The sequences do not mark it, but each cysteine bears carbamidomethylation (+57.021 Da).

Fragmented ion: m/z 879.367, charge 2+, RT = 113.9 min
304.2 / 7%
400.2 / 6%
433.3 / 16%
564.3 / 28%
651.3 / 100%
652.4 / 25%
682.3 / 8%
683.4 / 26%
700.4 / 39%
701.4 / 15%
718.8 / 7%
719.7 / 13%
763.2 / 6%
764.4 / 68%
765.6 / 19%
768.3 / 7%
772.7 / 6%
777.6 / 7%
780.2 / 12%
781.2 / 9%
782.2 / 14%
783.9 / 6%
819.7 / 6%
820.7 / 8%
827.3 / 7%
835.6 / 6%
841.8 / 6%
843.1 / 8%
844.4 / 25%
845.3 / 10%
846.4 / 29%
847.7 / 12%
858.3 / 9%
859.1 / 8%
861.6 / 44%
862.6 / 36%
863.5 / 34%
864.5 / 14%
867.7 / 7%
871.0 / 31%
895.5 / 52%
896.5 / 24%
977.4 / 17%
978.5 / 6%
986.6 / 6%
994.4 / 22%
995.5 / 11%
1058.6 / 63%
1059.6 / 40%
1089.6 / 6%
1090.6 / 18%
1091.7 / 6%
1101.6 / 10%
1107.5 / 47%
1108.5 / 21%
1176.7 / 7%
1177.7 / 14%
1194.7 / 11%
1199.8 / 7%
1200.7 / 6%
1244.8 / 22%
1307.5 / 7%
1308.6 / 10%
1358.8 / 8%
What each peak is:
304.2,y2 +ER
433.3,y3 +E
564.3,y4 +M
651.3,y5 +S
764.4,y6 +L
895.5,y7 +M
1058.6,y8 +Y
1244.8,y9 +W
1358.8,y10 +N
400.2,b4
700.4,b6 +NW
994.4,b8 +YM
1107.5,b9 +L
1194.7,b10 +S
682.3,b6-18
683.4,b6-17
846.4,b7-17
977.4,b8-17
1089.6,b9-18
1090.6,b9-17
1176.7,b10-18
1307.5,b11-18
1308.6,b11-17
652.4,y5 M+1
701.4,b6 M+1
896.5,y7 M+1
978.5,b8-17 M+1
995.5,b8 M+1
1059.6,y8 M+1
1091.7,b9-17 M+1
1108.5,b9 M+1
Ranking:
1. [Delta:H(2)C(2)]-SGNDNWYMLSMEER - moderate

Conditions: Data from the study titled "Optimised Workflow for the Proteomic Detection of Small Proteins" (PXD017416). Sample from Bacillus subtilis subsp. subtilis str. 168. The sample: strain: 168 trp+; material: cells; extract: trypsin digest; method: LTQ Orbitrap Elite, CID. The proteins had been digested by trypsin. Fragmentation by CID. Low-resolution MS/MS; allow 0.5 m/z on fragment masses.